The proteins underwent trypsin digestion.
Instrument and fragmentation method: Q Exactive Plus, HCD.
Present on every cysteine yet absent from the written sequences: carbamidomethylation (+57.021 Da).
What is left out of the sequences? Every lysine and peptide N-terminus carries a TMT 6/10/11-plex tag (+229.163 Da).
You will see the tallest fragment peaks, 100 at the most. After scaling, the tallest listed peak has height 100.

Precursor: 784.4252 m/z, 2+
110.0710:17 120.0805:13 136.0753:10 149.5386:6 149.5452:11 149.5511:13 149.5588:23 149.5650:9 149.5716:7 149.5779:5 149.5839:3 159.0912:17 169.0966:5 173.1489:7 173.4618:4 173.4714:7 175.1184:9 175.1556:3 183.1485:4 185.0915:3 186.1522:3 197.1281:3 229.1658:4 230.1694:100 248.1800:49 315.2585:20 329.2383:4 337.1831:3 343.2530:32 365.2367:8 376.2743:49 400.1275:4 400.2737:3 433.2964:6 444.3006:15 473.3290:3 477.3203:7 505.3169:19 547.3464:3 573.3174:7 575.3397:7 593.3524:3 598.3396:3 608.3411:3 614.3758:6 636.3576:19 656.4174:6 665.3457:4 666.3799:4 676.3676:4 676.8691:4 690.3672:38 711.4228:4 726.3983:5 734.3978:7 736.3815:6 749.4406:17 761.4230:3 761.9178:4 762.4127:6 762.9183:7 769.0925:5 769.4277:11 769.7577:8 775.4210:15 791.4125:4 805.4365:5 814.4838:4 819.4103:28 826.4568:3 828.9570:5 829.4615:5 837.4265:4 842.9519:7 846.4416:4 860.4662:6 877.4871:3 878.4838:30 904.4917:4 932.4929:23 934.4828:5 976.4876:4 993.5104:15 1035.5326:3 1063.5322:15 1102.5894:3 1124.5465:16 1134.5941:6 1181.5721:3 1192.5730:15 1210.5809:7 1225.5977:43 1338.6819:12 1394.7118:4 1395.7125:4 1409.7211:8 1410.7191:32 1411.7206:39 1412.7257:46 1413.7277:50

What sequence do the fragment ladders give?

The neutral mass of the precursor (m/z 784.4252, 2+) is 1566.836 Da.

Beginning at water plus a proton (19.018), read the y ions from the C-terminus:
y1 376.2743: +357.2565 = K(+229.16)
y2 505.3169: +129.0426 = E
y3 636.3576: +131.0407 = M
y4 749.4406: +113.0830 = L/I
y5 878.4838: +129.0432 = E
y6 993.5104: +115.0266 = D
y7 1124.5465: +131.0361 = M
y8 1225.5977: +101.0512 = T
From the last y ion to the whole peptide (MH+): 342.25 = L/I with the terminal +229.16

The b series is read from the N-terminus and starts from a proton (1.007):
b1 343.2530: +342.2457 = L/I with the terminal +229.16
b2 444.3006: +101.0476 = T
b3 575.3397: +131.0391 = M
b4 690.3672: +115.0275 = D
b5 819.4103: +129.0431 = E
b6 932.4929: +113.0826 = L/I
b7 1063.5322: +131.0393 = M
b8 1192.5730: +129.0408 = E
The gap from the last b ion to the whole peptide (MH+, less water) is 357.26, which corresponds to K(+229.16)

The sequence assigned to this spectrum is ITMDELMEK, and its computed mass is 1566.840 Da. The steps do not tell L from I, so the letters chosen there are not shown by the ladders.

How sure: confident
Identified fragments: 230.17 tag ion, 315.26 a1, 343.25 b1, 376.27 y1, 444.30 b2, 505.32 y2, 547.35 a3, 575.34 b3, 636.36 y3, 690.37 b4, 749.44 y4, 775.42 precursor-H2O 2+, 791.41 a5, 819.41 b5, 860.47 y5-H2O, 878.48 y5, 932.49 b6, 976.49 y6-NH3, 993.51 y6, 1035.53 a7, 1063.53 b7, 1124.55 y7, 1192.57 b8, 1225.60 y8